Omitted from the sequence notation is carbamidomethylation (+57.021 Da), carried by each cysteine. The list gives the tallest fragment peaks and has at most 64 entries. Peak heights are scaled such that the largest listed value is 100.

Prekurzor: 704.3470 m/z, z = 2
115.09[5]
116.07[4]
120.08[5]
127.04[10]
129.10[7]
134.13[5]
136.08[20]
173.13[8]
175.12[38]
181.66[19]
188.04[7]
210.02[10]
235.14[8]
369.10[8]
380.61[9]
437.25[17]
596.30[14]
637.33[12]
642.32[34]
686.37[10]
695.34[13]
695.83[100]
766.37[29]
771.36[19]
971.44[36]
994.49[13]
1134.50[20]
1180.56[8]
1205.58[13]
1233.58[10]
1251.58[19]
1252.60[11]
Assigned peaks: 175.12 (y1 +R), 437.25 (y3 +YV), 637.33 (y5 +AE), 766.37 (y6 +E), 994.49 (y8 +ID), 1180.56 (y10 +GE), 1251.58 (y11 +A), 642.32 (b6), 771.36 (b7 +E), 971.44 (b9 +AE), 1134.50 (b10 +Y), 1233.58 (b11 +V), 1205.58 (a11), 695.34 (p-H2O 2+), 695.83 (p-NH3 2+), 136.08 (imm Y)
Candidate sequences:
* RAGEIDEAEYVR - 0.99
PTMs: none | Chemical formula: C59H94N18O22 | Calculated mass: 1406.6790 Da | Precursor mass error: +0.3 ppm | Bond coverage: 8 of 11 | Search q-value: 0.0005 | Protein: 5-methyltetrahydropteroyltriglutamate--homocysteine methyltransferase (metE, P9WK07) | Cleavage: one end was not made by the enzyme | Residues the ladder does not order: G3-E4, I5-D6, A8-E9

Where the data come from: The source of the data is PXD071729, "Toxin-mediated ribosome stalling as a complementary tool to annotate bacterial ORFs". The sample was taken from Mycobacterium tuberculosis H37Rv. Digestion enzyme: trypsin. The measurements were made on Orbitrap Eclipse.